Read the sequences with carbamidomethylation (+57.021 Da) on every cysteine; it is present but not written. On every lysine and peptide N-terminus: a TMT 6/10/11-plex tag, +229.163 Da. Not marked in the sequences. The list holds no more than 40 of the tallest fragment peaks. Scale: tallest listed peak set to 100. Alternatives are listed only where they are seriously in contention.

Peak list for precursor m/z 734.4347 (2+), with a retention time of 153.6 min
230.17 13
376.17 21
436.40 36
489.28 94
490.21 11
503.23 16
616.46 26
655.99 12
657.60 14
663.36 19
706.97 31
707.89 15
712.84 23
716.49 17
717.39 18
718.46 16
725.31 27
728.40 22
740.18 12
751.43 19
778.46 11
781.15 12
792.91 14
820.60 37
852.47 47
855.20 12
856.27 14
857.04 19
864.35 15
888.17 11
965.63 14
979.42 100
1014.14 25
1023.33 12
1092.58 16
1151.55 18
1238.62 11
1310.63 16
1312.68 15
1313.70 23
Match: SWITFDLK
Posterior probability: 99%
Other candidates: none close
Modifications: only the fixed ones | Chemical formula: C65[13C]8H112N12[15N]2O17 | Calculated mass: 1466.8539 Da | Precursor mass error: +0.6 ppm | Share of listed intensity explained: 49% | Bond coverage: 7 of 7 | Species: Homo sapiens | Neutral mass: 1466.855 Da
Peak labels: y1 or y4²⁺ 376.17 | y2 489.28 | y2 M+1 490.21 | b2 503.23 | b3 616.46 | b4 717.39 | precursor-H2O²⁺ 725.31 | y4 751.43 | y5 852.47 | b5 864.35 | y6 965.63 | b6 979.42 | b7 1092.58 | y7 1151.55

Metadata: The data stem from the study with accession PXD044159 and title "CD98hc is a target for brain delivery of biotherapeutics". Sample origin: Homo sapiens. Brain capillaries lysed in DDM buffer, sonicated, reduced/alkylated, TCA-precipitated, LysC/trypsin digested, TMT 10-plex labelled, pooled, high-pH reversed-phase fractionated into 8 fractions; LC-MS2/MS3 on Orbitrap Fusion. The peptides result from digestion with trypsin. Instrument = Orbitrap Fusion; fragmentation = CID. Fragment m/z values are accurate only to about 0.5.